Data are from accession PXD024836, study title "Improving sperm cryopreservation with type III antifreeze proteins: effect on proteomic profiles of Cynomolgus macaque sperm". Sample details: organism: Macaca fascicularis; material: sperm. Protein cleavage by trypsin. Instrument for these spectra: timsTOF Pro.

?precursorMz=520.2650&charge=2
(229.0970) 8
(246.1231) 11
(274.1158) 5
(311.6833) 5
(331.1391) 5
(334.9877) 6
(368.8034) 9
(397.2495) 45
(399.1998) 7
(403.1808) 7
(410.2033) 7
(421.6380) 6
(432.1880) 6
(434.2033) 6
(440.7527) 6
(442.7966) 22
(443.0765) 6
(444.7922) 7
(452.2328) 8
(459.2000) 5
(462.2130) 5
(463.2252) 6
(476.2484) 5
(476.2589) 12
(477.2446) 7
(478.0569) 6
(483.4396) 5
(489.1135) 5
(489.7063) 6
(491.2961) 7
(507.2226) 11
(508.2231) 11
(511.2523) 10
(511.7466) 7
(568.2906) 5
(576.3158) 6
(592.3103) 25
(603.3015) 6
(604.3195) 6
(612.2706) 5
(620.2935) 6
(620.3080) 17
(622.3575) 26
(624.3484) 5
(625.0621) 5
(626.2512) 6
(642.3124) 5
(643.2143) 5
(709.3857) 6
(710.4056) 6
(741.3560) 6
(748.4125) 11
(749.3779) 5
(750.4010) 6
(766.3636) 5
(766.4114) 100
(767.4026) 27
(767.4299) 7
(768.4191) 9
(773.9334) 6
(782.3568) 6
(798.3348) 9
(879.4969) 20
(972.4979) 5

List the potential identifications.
{"C(cam)LGSPQHLK": "98%"}

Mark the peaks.
y3 397.25, y5 622.36, y5²⁺ 311.68, y6 709.39, y7 766.41, y8 879.50, b2 274.12, b3 331.14, y7-H2O 748.41, y7-NH3 749.38, b6-NH3 626.25, a2 246.12, prec-H2O²⁺ 511.25, prec-NH3²⁺ 511.75, internal PQHL 476.26

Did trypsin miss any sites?
None.